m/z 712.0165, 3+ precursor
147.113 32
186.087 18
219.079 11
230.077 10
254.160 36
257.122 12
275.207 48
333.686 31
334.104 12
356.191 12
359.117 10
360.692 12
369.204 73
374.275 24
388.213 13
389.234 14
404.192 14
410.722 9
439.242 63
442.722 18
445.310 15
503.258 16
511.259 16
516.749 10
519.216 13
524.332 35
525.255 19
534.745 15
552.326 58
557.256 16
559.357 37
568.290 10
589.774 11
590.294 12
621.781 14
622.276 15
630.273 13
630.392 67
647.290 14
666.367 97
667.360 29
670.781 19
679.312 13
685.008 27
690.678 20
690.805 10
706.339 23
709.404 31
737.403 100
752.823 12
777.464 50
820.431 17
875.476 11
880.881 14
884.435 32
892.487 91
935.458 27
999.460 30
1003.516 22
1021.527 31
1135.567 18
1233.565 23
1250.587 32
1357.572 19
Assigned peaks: [(147.113, "y1+ +K"), (275.207, "y2+ +K"), (374.275, "y3+ +V"), (445.310, "y4+ +A"), (559.357, "y5+ +N"), (630.392, "y6+ +A"), (777.464, "y7+ +F"), (389.234, "y7++"), (892.487, "y8+ +D"), (1021.527, "y9+ +E"), (511.259, "y9++"), (1135.567, "y10+ +N"), (568.290, "y10++"), (1250.587, "y11+ +D"), (254.160, "b2+ +RP"), (439.242, "b4+ +GQ"), (552.326, "b5+ +I"), (666.367, "b6+ +N"), (333.686, "b6++"), (737.403, "b7+ +A"), (369.204, "b7++"), (884.435, "b8+ +M[+15.9949]"), (442.722, "b8++"), (999.460, "b9+ +D"), (557.256, "b10++ +N"), (621.781, "b11++ +E"), (1357.572, "b12+ +D"), (752.823, "b13++ +F"), (880.881, "b16++ +ANA"), (1003.516, "y9-H2O+"), (1233.565, "y11-NH3+"), (690.805, "y12-NH3++"), (360.692, "b7-NH3++"), (670.781, "b12-NH3++"), (524.332, "a5+"), (709.404, "a7+"), (690.678, "prec-CH4SO+++"), (706.339, "prec-NH3+++"), (186.087, "int GQ"), (219.079, "int AM[+15.9949]"), (230.077, "int DN"), (257.122, "int ANA"), (334.104, "int AM[+15.9949]D"), (356.191, "int QIN"), (359.117, "int DNE"), (404.192, "int FANA")]
Interpretation: RPGQINAM[+15.9949]DNEDFANAVKK, probability 0.99
Formula: C89H144N28O31S; Matched intensity: 83%; Bond coverage: 16 of 18; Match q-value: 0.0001; Organism: Aspergillus brasiliensis

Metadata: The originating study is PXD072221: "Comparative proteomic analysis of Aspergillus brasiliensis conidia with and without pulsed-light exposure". The sample derives from Aspergillus brasiliensis CBS 101740. Sample details: strain: CBS 101740; material: conidia; treatment: pulsed light; dose: 1.24 J/cm2. The protein sample was treated with trypsin for digestion. Data were collected on Q Exactive HF.